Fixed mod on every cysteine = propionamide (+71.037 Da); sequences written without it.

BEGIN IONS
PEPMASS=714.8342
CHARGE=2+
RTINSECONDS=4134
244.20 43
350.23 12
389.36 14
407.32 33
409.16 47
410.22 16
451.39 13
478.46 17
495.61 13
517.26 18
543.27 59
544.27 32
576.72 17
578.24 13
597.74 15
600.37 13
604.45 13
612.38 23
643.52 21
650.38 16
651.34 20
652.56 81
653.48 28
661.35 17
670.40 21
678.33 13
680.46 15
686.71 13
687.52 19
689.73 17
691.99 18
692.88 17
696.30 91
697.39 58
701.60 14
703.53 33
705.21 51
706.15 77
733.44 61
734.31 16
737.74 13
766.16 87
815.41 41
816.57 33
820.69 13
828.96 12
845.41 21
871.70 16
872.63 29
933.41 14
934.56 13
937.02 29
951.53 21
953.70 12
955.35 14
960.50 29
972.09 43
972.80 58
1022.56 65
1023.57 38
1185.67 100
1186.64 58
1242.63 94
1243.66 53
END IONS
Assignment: IHVYGYSMAYGPA
Probability: 0.99
Calculated monoisotopic mass: 1427.6544 Da
Precursor error: -0.4 ppm
Bond coverage: 7 of 12
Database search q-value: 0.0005
Protein: 14 kDa phosphohistidine phosphatase (PHPT1, Q9NRX4)
Residues: 88-100
Protein's organism: Homo sapiens
Observed mass: 1427.654 Da
Termini: one end was not made by the enzyme
Interpreted peaks: [(244.20, "y3"), (350.23, "b3"), (407.32, "y4"), (670.40, "b12 2+"), (678.33, "y7-H2O"), (696.30, "y7"), (706.15, "precursor-H2O 2+"), (733.44, "b6"), (734.31, "b6 iso1"), (933.41, "b8-H2O"), (951.53, "b8"), (1022.56, "b9"), (1023.57, "b9 iso1"), (1185.67, "b10"), (1186.64, "b10 iso1"), (1242.63, "b11"), (1243.66, "b11 iso1")]

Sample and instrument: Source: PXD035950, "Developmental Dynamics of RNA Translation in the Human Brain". Organism(s): Homo sapiens. Conditions of this sample: material: neurons. The digestion used trypsin. MS instrument: LTQ Orbitrap Velos | fragmentation: CID. Fragment masses are of low resolution, good to about 0.5 m/z.